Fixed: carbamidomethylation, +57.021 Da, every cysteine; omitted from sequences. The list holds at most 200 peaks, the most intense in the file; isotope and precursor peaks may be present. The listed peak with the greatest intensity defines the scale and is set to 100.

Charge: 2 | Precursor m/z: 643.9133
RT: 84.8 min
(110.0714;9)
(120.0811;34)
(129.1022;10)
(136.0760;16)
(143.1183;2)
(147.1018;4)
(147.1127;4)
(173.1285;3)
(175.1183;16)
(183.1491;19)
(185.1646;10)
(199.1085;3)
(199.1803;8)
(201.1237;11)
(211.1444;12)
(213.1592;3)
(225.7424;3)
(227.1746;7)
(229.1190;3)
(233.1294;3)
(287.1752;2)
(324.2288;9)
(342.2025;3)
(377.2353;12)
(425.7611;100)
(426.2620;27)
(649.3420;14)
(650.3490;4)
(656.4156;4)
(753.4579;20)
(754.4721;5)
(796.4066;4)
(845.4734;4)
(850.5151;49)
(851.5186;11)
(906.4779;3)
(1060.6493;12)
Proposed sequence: LLPLPPSAPLIR
Confidence: 99%
Error: -0.1 ppm | Bonds covered: 6 of 11 | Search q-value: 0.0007 | Protein match: Glutamine cyclotransferase (LOC101264894, A0A3Q7FE00) | Residues: 273-284 | Species: Solanum lycopersicum | Order not shown by the fragments: S7-I11
Marked peaks: y1 = 175.1183, y6 = 656.4156, y7 = 753.4579, y7^2 = 377.2353, y8 = 850.5151, y8^2 = 425.7611, y10 = 1060.6493, b2 = 227.1746, b3 = 324.2288, a2 = 199.1803, internal-LP-28 = 183.1491, internal-LP = 211.1444, y8^2 iso1 = 426.2620, y8 iso1 = 851.5186

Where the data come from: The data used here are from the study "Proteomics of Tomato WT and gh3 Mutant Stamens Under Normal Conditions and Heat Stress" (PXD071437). Sample species: Solanum lycopersicum. Conditions of this sample: strain: Micro-Tom; material: stamens from 10 mm floral buds. Digestion protease: trypsin. The mass spectrometer was Q Exactive.